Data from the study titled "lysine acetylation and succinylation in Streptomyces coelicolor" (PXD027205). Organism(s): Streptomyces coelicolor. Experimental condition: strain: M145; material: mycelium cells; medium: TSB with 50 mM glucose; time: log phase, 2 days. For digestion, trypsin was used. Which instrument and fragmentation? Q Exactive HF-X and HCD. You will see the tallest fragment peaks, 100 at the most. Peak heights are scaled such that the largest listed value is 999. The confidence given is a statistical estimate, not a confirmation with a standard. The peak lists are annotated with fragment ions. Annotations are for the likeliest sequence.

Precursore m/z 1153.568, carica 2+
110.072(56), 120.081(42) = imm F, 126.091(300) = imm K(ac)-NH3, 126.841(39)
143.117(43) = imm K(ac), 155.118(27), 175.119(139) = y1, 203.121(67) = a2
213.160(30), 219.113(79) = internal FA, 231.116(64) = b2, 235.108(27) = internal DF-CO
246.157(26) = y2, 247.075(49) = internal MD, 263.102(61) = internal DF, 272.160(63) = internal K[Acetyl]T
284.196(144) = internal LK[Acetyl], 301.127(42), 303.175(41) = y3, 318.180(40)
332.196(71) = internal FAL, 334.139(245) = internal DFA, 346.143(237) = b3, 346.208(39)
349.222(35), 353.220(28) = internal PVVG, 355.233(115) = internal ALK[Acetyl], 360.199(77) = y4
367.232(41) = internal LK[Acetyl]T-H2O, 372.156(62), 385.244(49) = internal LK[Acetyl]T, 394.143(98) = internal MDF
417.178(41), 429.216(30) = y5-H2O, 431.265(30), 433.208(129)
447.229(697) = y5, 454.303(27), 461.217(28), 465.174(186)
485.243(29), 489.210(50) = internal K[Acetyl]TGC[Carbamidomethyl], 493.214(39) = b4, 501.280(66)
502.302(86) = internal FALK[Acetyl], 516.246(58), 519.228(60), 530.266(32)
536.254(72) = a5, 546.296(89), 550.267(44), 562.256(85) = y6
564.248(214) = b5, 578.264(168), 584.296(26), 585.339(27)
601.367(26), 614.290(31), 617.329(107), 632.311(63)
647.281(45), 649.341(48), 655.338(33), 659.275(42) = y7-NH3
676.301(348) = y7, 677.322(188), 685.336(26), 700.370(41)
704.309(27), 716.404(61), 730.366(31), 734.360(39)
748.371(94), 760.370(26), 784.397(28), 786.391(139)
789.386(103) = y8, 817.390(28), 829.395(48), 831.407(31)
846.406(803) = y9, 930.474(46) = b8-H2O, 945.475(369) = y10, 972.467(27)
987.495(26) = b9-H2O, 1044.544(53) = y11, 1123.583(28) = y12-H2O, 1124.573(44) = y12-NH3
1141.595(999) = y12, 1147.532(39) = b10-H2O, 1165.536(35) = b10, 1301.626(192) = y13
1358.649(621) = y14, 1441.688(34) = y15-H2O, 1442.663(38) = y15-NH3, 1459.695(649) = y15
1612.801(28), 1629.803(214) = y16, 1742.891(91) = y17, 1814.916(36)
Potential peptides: {"VMDFALK[Acetyl]TGC[Carbamidomethyl]PVVGINDSGGAR": "99%"}
Chemical formula: C98H160N28O32S2
Theoretical neutral mass: 2305.1195 Da
Matched intensity: 75%
Neutral mass: 2305.121 Da
Order not shown by the fragments: V1-M2